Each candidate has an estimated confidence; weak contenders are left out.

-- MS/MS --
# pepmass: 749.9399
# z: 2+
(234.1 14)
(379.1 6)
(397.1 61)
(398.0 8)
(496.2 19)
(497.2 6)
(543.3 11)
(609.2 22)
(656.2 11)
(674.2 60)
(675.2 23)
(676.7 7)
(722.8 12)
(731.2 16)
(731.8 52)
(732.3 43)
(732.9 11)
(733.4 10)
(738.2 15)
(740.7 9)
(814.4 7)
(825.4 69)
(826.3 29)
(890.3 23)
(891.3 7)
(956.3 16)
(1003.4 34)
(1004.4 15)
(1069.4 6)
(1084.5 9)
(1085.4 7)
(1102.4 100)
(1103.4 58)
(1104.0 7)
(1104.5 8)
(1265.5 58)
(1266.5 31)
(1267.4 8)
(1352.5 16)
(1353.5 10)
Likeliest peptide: VELVAELVLESIGK
Est. probability: 0.45
Fragment matches: 740.7 -> p-H2O++

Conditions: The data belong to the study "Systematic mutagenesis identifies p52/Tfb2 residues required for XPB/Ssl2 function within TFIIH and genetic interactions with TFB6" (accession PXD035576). Species of origin: Saccharomyces cerevisiae. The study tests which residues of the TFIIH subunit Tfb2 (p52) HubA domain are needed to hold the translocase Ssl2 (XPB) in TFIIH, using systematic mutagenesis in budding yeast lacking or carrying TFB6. The peptides result from digestion with trypsin. Instrument = Orbitrap Eclipse. Expect fragment mass errors of up to 0.5 m/z.